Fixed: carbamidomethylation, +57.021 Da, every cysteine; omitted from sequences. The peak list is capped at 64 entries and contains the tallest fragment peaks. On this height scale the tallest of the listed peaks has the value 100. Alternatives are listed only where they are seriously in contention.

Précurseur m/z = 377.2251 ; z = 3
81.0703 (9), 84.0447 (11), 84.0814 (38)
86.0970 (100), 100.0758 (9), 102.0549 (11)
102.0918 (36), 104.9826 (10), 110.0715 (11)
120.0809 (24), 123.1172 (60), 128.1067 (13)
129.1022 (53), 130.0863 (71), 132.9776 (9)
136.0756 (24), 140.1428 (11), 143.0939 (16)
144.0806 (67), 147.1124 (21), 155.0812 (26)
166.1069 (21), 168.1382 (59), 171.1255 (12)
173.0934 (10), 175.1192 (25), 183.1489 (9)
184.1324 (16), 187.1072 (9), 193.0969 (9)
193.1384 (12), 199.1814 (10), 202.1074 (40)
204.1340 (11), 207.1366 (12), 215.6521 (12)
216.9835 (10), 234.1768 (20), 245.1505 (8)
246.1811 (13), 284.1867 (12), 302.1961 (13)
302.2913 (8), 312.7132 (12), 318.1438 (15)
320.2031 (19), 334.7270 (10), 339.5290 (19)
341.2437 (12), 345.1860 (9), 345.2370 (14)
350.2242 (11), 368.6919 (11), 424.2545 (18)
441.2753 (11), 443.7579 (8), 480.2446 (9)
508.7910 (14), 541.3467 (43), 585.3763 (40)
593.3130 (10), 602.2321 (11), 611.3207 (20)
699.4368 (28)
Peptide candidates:
1. LPGYPVKEVK (confidence 90%)
Modified residues: none
Elemental formula: C54H88N12O14
Error: -0.7 ppm
Matched intensity: 33%
Bonds covered: 4 of 9
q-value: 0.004
Protein match: Progranulin (Grn, P28798)
Taxon: Mus musculus
Measured neutral mass: 1128.653 Da
Peaks accounted for:
84.0447 → imm. E-H2O
84.0814 → imm. K-NH3
86.0970 → imm. L/I
102.0549 → imm. E
129.1022 → y_1-H2O
130.0863 → y_1-NH3
136.0756 → imm. Y
147.1124 → y_1
183.1489 → a_2
246.1811 → y_2
318.1438 → internal-PGY
339.5290 → y_9^3
350.2242 → y_6^2
508.7910 → y_9^2
699.4368 → y_6

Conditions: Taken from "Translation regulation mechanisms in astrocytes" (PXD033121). The sample was sourced from Mus musculus. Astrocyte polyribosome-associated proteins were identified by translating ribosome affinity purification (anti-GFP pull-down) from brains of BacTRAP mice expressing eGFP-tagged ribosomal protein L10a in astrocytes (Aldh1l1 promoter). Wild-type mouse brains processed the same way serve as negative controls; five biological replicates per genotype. The proteins underwent trypsin digestion. Spectra were recorded on Q Exactive HF using HCD fragmentation.